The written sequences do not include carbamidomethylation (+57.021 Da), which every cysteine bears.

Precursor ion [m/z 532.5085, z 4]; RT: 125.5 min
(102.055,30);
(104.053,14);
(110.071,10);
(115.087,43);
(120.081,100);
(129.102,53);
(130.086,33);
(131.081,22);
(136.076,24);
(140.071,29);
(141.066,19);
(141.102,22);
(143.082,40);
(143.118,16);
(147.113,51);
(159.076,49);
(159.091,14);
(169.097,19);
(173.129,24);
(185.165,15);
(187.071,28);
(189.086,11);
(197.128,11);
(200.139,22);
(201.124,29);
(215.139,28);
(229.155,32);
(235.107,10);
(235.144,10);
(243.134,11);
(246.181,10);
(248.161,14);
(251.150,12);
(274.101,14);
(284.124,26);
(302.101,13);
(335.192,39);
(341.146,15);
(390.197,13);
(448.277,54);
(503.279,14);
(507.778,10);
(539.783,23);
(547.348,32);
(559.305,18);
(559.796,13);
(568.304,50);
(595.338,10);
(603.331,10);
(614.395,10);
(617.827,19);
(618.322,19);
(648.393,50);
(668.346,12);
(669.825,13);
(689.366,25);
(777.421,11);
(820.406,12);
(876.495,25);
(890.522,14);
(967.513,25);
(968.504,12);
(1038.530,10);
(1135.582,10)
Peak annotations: 102.055 [E immonium]; 115.087 [a2]; 120.081 [F immonium]; 129.102 [y1-H2O]; 130.086 [y1-NH3]; 143.082 [b2]; 147.113 [y1]; 248.161 [y2]; 284.124 [int PAD]; 335.192 [y3]; 341.146 [int PADG]; 448.277 [y4]; 547.348 [y5]; 559.305 [y11-H2O++]; 559.796 [y11-NH3++]; 568.304 [y11++]; 648.393 [y6]; 967.513 [y9]
Candidate: AASADSTTEGTPADGFTVLSTK
Confidence: 90%
Molecular formula: C89H143N23O37
Precursor error: +1.6 ppm
Explained intensity: 46%
Bond coverage: 9 of 21
Neutral mass: 2126.005 Da

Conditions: The sample was taken from Homo sapiens. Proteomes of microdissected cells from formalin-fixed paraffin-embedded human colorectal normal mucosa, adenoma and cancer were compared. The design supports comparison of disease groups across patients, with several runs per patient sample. Experimental condition: material: colorectal tissue, microdissected cells (FFPE); clinical group: adenoma. The digest was prepared with trypsin. Dissociation method: HCD.